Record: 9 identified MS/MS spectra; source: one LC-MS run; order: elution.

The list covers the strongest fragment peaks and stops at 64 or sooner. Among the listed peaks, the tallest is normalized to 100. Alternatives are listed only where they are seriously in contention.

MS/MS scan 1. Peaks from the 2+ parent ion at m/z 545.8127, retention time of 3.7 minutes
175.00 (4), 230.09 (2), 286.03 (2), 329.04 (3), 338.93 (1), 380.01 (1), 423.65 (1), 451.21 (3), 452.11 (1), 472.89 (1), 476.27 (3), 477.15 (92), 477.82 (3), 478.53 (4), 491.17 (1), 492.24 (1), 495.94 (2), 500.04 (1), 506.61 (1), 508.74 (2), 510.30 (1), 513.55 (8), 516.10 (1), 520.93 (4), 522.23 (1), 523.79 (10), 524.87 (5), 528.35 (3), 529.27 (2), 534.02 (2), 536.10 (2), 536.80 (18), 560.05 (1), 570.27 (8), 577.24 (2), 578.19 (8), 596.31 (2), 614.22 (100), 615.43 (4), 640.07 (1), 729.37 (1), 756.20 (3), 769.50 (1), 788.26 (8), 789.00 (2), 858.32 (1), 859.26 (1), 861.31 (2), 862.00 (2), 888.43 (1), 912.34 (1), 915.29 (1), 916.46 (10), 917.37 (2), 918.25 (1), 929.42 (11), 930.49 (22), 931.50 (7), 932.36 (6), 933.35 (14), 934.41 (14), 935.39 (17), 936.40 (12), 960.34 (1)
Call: (itraq8)-GDTPIQR, 98%
Formula: C39[13C]7H79N14[15N]O15
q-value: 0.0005
Organism: Saccharomyces cerevisiae
Observed mass: 1089.611 Da
Order not fixed by the main ion series: G1-D2, P4-I5
Ions assigned:
m/z 175.00: y1+
m/z 614.22: y5+
m/z 477.15: b2+
m/z 578.19: b3+
m/z 788.26: b5+
m/z 916.46: b6+
m/z 286.03: y2-NH3+
m/z 596.31: y5-H2O+
m/z 536.80: precursor-H2O++
m/z 917.37: b6+ isotope

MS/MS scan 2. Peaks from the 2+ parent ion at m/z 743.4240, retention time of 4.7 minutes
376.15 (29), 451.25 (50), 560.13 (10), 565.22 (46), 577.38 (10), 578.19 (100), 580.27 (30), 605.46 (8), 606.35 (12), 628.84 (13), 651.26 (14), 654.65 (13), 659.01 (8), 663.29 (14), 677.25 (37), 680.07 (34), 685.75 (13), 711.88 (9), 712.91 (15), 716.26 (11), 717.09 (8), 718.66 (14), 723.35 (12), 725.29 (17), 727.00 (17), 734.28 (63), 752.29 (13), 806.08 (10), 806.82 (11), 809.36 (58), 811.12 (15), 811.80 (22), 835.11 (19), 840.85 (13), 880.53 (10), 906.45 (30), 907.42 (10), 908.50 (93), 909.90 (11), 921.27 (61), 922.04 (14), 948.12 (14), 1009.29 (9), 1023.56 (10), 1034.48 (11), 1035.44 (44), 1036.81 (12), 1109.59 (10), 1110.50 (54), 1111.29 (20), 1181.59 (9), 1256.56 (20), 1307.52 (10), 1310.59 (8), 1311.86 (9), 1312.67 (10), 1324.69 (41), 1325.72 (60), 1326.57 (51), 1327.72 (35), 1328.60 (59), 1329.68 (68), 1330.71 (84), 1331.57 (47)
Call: (itraq8)-ASDVGTAEK(itraq8), 99%
Formula: C49[13C]14H108N16[15N]2O22
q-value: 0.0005
Organism: Saccharomyces cerevisiae
Observed mass: 1484.833 Da
Order not fixed by the main ion series: none
Ions assigned:
m/z 451.25: y1+
m/z 580.27: y2+
m/z 651.26: y3+
m/z 752.29: y4+
m/z 809.36: y5+
m/z 908.50: y6+
m/z 1023.56: y7+
m/z 1110.50: y8+
m/z 376.15: b1+
m/z 578.19: b3+
m/z 677.25: b4+
m/z 906.45: b7+
m/z 1035.44: b8+
m/z 560.13: b3-H2O+
m/z 716.26: b5-H2O+
m/z 907.42: b7+ isotope

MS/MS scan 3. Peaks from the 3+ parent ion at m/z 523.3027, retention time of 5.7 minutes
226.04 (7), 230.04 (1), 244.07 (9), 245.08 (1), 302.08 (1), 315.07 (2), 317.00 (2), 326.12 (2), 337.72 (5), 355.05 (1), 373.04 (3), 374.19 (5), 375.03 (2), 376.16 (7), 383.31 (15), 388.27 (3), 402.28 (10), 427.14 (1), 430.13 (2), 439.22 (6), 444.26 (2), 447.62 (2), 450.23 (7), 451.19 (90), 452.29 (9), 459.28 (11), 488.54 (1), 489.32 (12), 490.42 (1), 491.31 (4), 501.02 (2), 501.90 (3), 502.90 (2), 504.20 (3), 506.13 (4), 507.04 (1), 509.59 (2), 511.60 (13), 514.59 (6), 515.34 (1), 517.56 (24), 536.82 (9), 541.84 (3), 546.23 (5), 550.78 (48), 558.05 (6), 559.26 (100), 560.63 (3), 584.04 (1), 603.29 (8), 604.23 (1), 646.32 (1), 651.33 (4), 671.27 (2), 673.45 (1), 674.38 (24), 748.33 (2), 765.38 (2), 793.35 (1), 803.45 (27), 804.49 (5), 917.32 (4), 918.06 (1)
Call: (itraq8)-AIGGAENEAK(itraq8), 99%
Formula: C53[13C]14H114N18[15N]2O22
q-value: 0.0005
Organism: Saccharomyces cerevisiae
Observed mass: 1566.886 Da
Order not fixed by the main ion series: E8-A9
Ions assigned:
m/z 451.19: y1+
m/z 226.04: y1++
m/z 651.33: y3+
m/z 326.12: y3++
m/z 383.31: y4++
m/z 511.60: y7++
m/z 376.16: b1+
m/z 489.32: b2+
m/z 546.23: b3+
m/z 603.29: b4+
m/z 674.38: b5+
m/z 337.72: b5++
m/z 803.45: b6+
m/z 402.28: b6++
m/z 917.32: b7+
m/z 459.28: b7++
m/z 559.26: b9++
m/z 450.23: b7-H2O++
m/z 550.78: b9-H2O++ or b9-NH3++
m/z 517.56: precursor-H2O+++
m/z 452.29: y1+ isotope
m/z 490.42: b2+ isotope
m/z 604.23: b4+ isotope
m/z 804.49: b6+ isotope

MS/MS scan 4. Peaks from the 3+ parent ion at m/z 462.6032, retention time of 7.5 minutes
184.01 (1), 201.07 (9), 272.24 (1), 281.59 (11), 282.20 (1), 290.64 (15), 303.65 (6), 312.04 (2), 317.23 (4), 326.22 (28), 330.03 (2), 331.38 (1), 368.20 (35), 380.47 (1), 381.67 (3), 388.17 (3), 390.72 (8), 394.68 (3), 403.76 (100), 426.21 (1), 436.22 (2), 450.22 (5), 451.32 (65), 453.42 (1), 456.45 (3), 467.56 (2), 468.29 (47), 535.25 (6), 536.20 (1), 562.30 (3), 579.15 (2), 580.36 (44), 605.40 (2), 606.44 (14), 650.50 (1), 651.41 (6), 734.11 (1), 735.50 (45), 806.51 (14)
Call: (itraq8)-MVAEAEK(itraq8), 99%
Formula: C46[13C]14H104N14[15N]2O18S
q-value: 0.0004
Observed mass: 1384.788 Da
Order not fixed by the main ion series: M1-V2
Ions assigned:
m/z 451.32: y1+
m/z 580.36: y2+
m/z 290.64: y2++
m/z 651.41: y3+
m/z 326.22: y3++
m/z 390.72: y4++
m/z 535.25: b2+
m/z 606.44: b3+
m/z 303.65: b3++
m/z 735.50: b4+
m/z 368.20: b4++
m/z 806.51: b5+
m/z 403.76: b5++
m/z 468.29: b6++
m/z 562.30: y2-H2O+
m/z 381.67: y4-H2O++
m/z 394.68: b5-H2O++
m/z 536.20: b2+ isotope

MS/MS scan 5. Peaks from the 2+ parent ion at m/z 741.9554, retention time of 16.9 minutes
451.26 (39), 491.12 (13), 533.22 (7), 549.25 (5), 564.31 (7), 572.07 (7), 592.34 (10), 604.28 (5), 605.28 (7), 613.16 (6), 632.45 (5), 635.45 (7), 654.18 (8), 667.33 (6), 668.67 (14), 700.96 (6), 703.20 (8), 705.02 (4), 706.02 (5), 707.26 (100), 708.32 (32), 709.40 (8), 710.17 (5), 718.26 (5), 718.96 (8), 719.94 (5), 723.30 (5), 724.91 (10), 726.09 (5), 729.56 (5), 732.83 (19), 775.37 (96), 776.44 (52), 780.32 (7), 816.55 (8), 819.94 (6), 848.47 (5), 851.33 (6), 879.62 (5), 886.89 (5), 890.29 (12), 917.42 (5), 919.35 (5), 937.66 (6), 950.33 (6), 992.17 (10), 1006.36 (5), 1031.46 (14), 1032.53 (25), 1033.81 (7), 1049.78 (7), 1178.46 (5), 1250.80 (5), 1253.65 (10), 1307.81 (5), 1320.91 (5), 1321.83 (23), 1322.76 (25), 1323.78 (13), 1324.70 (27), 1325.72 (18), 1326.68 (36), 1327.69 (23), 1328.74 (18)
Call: (itraq8)-EVVALTDK(itraq8), 90%
Formula: C52[13C]14H115N15[15N]2O20
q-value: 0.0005
Organism: Saccharomyces cerevisiae
Observed mass: 1481.896 Da
Order not fixed by the main ion series: none
Ions assigned:
m/z 451.26: y1+
m/z 667.33: y3+
m/z 780.32: y4+
m/z 851.33: y5+
m/z 1049.78: y7+
m/z 533.22: b2+
m/z 632.45: b3+
m/z 703.20: b4+
m/z 816.55: b5+
m/z 917.42: b6+
m/z 1032.53: b7+
m/z 549.25: y2-NH3+
m/z 604.28: a3+
m/z 732.83: precursor-H2O++

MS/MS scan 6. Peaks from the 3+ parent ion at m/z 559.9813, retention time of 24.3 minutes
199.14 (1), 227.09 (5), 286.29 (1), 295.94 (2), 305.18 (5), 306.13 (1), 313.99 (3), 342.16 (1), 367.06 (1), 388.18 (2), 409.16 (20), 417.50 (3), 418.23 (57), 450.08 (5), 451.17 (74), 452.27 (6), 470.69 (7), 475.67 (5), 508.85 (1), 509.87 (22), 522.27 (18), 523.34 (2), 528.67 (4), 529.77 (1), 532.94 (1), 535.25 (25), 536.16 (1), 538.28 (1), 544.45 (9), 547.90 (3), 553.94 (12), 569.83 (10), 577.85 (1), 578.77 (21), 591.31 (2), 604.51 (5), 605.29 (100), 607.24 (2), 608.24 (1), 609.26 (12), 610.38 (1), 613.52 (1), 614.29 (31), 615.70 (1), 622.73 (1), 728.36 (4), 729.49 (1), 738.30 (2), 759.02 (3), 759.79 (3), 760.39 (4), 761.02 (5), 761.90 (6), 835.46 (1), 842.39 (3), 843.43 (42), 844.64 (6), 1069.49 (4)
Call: (itraq8)-FYLDPESAK(itraq8), 99%
Formula: C64[13C]14H120N16[15N]2O22
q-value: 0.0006
Observed mass: 1676.922 Da
Order not fixed by the main ion series: F1-L3
Ions assigned:
m/z 451.17: y1+
m/z 522.27: y2+
m/z 609.26: y3+
m/z 305.18: y3++
m/z 738.30: y4+
m/z 418.23: y5++
m/z 475.67: y6++
m/z 728.36: b3+
m/z 843.43: b4+
m/z 470.69: b5++
m/z 1069.49: b6+
m/z 535.25: b6++
m/z 578.77: b7++
m/z 409.16: y5-H2O++
m/z 569.83: b7-H2O++
m/z 614.29: b8++ or y8++
m/z 553.94: precursor-H2O+++
m/z 523.34: y2+ isotope
m/z 610.38: y3+ isotope
m/z 729.49: b3+ isotope

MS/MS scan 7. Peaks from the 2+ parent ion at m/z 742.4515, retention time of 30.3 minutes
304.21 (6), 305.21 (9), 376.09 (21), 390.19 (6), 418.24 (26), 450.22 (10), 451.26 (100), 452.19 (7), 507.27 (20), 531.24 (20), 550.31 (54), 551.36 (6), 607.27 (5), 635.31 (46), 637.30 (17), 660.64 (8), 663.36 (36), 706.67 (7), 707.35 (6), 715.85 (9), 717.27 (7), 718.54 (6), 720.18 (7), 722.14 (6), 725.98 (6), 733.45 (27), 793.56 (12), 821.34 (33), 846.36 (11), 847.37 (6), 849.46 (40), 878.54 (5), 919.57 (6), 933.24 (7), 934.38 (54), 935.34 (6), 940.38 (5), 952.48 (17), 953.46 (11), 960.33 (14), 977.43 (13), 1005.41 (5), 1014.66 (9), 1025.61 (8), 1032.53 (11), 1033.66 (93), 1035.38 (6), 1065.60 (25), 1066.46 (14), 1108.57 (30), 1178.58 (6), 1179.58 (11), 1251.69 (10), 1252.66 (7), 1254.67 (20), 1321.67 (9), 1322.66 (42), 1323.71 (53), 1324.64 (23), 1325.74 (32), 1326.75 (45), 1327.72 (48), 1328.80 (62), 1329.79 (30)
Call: (itraq8)-AMQWLVK(itraq8), 99%
Formula: C55[13C]14H114N16[15N]2O15S
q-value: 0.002
Organism: Saccharomyces cerevisiae
Observed mass: 1482.888 Da
Order not fixed by the main ion series: none
Ions assigned:
m/z 451.26: y1+
m/z 550.31: y2+
m/z 663.36: y3+
m/z 849.46: y4+
m/z 977.43: y5+
m/z 1108.57: y6+
m/z 376.09: b1+
m/z 507.27: b2+
m/z 635.31: b3+
m/z 821.34: b4+
m/z 934.38: b5+
m/z 607.27: a3+
m/z 1005.41: a6+
m/z 733.45: precursor-H2O++
m/z 452.19: y1+ isotope
m/z 551.36: y2+ isotope
m/z 935.34: b5+ isotope

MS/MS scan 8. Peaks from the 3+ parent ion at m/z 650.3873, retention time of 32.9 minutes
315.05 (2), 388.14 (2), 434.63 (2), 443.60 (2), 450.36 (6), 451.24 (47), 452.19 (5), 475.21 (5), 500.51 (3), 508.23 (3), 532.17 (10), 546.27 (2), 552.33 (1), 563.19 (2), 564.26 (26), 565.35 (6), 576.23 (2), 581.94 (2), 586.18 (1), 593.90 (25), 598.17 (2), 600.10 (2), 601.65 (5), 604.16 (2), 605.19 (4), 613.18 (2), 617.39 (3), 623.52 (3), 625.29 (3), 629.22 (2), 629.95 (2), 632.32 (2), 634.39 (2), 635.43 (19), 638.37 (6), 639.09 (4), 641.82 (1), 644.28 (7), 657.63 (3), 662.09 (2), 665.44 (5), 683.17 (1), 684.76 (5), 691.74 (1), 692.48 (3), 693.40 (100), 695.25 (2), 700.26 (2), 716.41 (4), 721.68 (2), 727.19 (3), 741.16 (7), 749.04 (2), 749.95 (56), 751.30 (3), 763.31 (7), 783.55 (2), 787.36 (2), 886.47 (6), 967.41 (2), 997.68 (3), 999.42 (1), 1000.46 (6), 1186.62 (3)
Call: (itraq8)-NLPASVNWQALK(itraq8), 99%
Formula: C75[13C]14H145N23[15N]2O23
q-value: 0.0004
Organism: Saccharomyces cerevisiae
Observed mass: 1948.140 Da
Order not fixed by the main ion series: N1-A4
Ions assigned:
m/z 451.24: y1+
m/z 564.26: y2+
m/z 635.43: y3+
m/z 763.31: y4+
m/z 475.21: y5++
m/z 581.94: y7++
m/z 625.29: y8++
m/z 787.36: b5+
m/z 886.47: b6+
m/z 1000.46: b7+
m/z 1186.62: b8+
m/z 593.90: b8++
m/z 693.40: b10++
m/z 749.95: b11++
m/z 434.63: b6-H2O++
m/z 532.17: b2+ or y6++
m/z 452.19: y1+ isotope
m/z 565.35: y2+ isotope

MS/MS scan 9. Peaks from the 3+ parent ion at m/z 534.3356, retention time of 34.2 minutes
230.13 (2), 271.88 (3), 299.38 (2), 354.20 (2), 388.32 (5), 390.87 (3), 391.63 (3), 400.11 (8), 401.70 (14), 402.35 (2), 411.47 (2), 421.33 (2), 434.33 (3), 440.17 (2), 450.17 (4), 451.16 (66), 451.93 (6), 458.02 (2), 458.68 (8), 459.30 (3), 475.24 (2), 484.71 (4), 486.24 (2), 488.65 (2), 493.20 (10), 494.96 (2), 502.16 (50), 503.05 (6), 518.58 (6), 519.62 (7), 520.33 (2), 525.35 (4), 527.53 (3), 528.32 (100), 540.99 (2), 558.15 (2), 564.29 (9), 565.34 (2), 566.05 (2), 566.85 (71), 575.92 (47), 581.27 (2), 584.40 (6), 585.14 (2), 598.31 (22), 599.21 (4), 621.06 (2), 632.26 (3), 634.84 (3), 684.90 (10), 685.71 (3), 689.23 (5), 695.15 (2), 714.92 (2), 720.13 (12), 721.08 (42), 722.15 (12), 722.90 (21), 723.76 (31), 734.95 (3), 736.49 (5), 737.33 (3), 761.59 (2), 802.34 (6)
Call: (itraq8)-TLLGLNSFK(itraq8), 99%
Formula: C60[13C]14H125N17[15N]2O19
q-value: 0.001
Organism: Saccharomyces cerevisiae
Observed mass: 1599.985 Da
Order not fixed by the main ion series: T1-L3, N6-S7
Ions assigned:
m/z 451.16: y1+
m/z 598.31: y2+
m/z 400.11: y4++
m/z 632.26: b3+
m/z 689.23: b4+
m/z 802.34: b5+
m/z 401.70: b5++
m/z 502.16: b7++
m/z 575.92: b8++
m/z 493.20: b7-H2O++
m/z 566.85: b8-H2O++
m/z 528.32: precursor-H2O+++
m/z 599.21: y2+ isotope

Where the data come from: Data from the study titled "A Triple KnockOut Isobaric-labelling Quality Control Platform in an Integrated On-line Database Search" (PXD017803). Organism of origin: Saccharomyces cerevisiae. Peptides were generated by digestion with trypsin. Note that fragmentation was by CID. Expect fragment mass errors of up to 0.5 m/z.